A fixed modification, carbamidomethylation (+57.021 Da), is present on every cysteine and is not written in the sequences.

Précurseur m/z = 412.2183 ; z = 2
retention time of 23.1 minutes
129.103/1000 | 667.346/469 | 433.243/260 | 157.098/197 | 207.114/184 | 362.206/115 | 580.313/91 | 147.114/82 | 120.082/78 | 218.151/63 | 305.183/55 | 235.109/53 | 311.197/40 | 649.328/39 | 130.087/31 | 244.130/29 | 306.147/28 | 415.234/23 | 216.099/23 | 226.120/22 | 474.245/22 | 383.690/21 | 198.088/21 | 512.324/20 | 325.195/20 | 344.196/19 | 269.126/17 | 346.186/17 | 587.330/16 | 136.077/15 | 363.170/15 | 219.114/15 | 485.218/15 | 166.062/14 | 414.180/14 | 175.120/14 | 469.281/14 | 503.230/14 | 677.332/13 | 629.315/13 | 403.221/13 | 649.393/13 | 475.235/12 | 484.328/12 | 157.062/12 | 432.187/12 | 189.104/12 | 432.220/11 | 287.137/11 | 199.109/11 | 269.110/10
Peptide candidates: {"GVSFAGSAK": 0.99}
Chemical formula: C36H58N10O12 | Mass error: -1.8 ppm | Explained intensity: 87% | Backbone bonds with an ion: 7 of 8 | Taxon: Trichoplusia ni | Neutral mass: 822.422 Da
Identified fragments:
129.103/1000 "a2" | 667.346/469 "y7" | 433.243/260 "y5" | 157.098/197 "b2" | 207.114/184 "internal SF-28" | 362.206/115 "y4" | 580.313/91 "y6" | 147.114/82 "y1" | 120.082/78 "imm F" | 218.151/63 "y2" | 305.183/55 "y3" | 235.109/53 "internal SF" | 311.197/40 "n/a" | 649.328/39 "n/a" | 130.087/31 "y1-17" | 244.130/29 "b3" | 306.147/28 "internal SFA" | 415.234/23 "y5-18" | 216.099/23 "internal AGS" | 226.120/22 "b3-18" | 474.245/22 "n/a" | 383.690/21 "n/a" | 198.088/21 "internal AGS-18" | 512.324/20 "n/a" | 325.195/20 "n/a" | 344.196/19 "y4-18" | 269.126/17 "n/a" | 346.186/17 "n/a" | 587.330/16 "n/a" | 136.077/15 "n/a" | 363.170/15 "internal SFAG" | 219.114/15 "internal FA" | 485.218/15 "n/a" | 166.062/14 "n/a" | 414.180/14 "n/a" | 175.120/14 "n/a" | 469.281/14 "n/a" | 503.230/14 "n/a" | 677.332/13 "b8" | 629.315/13 "n/a" | 403.221/13 "n/a" | 649.393/13 "n/a" | 475.235/12 "n/a" | 484.328/12 "n/a" | 157.062/12 "n/a" | 432.187/12 "n/a" | 189.104/12 "n/a" | 432.220/11 "n/a" | 287.137/11 "internal AGSA" | 199.109/11 "n/a" | 269.110/10 "n/a"

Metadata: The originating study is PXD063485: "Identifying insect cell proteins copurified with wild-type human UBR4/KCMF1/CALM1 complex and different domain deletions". Source organism: Trichoplusia ni. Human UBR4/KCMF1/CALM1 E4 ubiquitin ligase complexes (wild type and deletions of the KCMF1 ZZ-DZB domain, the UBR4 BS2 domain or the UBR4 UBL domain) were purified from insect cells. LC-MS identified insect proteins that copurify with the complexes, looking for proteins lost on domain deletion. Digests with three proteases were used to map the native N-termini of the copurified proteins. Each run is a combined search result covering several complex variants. The sample: strain: High Five cells; material: purified recombinant human UBR4/KCMF1/CALM1 complex with copurified insect proteins; extract: HisTrap affinity and size-exclusion purification. Proteins were proteolysed with trypsin. The instrument in this experiment was Orbitrap Exploris 480; ions were fragmented by HCD.